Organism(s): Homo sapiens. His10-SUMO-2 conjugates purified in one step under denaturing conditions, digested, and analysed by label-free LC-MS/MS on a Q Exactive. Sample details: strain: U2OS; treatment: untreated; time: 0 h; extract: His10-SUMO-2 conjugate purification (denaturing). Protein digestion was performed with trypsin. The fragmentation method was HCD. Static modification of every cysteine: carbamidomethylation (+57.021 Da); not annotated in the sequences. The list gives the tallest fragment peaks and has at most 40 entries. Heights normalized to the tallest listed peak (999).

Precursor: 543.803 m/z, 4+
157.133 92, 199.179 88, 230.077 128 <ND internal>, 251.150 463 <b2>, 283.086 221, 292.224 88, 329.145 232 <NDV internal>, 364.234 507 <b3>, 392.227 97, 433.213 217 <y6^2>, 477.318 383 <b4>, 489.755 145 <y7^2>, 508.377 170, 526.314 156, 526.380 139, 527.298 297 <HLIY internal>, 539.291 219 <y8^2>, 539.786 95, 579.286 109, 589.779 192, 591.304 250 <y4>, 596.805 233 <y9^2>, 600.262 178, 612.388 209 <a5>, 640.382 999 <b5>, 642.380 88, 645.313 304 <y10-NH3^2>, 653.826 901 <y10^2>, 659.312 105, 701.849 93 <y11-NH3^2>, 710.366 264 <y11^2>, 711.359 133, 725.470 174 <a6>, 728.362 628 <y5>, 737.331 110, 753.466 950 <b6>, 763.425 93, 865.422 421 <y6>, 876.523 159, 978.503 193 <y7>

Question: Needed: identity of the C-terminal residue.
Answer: It is lysine (K).

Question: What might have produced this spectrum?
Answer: LHLIYLINDVLHHCQRK
Estimated confidence: 0.99

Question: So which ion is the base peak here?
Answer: You are looking at b5 at m/z 640.382, which corresponds to the first 5 residues (LHLIY), charge 1+.

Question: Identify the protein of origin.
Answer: Calcium homeostasis endoplasmic reticulum protein (CHERP, Q8IWX8), residues 212 to 228.

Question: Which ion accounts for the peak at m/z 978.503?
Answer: Peak m/z 978.503 -> y7: the last 7 residues (LHHCQRK), charge 1+.